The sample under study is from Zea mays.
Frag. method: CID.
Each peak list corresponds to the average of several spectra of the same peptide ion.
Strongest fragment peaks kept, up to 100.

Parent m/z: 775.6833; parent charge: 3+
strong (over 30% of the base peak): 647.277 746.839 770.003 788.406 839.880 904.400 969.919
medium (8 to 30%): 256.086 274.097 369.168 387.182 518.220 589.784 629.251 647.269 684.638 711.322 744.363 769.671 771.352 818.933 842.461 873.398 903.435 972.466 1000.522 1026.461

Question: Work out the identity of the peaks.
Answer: 788.41 y6; 903.44 y7 +D; 589.78 y9(2+) +FQ; 711.32 y11(2+) +QD; 746.84 y12(2+) +A; 839.88 y13(2+) +W; 969.92 y15(2+) +ME; 1026.46 y16(2+) +I; 684.64 y16(3+); 274.10 b3 +DGT; 387.18 b4 +I; 518.22 b5 +M; 647.27 b6 +E; 256.09 b3-H2O; 369.17 b4-H2O; 629.25 b6-H2O; 769.67 prec-H2O(3+); 770.00 prec-NH3(3+)

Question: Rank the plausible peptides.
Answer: DGTIMEWAQDFQDPEIHHR
ID confidence: 0.99